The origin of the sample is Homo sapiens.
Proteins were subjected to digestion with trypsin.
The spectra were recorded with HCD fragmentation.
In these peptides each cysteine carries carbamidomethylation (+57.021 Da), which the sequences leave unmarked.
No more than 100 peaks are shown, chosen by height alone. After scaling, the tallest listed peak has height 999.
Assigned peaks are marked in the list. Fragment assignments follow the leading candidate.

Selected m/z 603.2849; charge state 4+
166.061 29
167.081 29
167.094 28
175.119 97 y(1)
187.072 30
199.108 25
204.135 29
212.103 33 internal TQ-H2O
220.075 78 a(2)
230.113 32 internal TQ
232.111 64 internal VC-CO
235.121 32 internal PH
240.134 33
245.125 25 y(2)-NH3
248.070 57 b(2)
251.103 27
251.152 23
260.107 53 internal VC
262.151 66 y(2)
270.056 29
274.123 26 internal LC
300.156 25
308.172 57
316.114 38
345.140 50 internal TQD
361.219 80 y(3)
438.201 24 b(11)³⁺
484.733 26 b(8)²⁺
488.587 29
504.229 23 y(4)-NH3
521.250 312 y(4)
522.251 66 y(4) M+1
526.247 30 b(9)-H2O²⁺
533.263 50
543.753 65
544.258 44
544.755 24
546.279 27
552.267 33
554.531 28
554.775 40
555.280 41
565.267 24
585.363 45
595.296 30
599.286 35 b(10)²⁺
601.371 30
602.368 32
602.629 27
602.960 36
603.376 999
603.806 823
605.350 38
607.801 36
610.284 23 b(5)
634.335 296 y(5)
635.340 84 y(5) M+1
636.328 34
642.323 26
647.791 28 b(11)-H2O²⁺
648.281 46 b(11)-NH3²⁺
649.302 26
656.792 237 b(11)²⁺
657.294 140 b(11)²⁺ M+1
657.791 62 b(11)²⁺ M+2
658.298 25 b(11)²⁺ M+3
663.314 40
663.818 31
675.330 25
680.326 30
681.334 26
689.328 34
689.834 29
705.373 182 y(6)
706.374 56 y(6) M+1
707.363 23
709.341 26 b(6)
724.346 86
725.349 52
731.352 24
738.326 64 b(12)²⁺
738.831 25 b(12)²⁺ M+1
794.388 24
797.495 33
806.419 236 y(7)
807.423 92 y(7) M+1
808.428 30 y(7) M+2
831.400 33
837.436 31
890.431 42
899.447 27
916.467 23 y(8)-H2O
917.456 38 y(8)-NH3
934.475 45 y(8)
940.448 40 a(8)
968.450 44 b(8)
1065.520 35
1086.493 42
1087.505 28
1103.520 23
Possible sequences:
#1 CSPHKVCVTQDYQTALCVSR via the M+1 peak (90%)
Modified residues: only the fixed ones | Chemical formula: C99H161N31O33S3 | Theoretical neutral mass: 2408.1035 Da | Protein: Testican-1 (SPOCK1, Q08629) | Location: 91-110 | Protein's organism: Homo sapiens | Stretches of unproven order: C1-S2, P3-K5, C7-V8, T9-Q10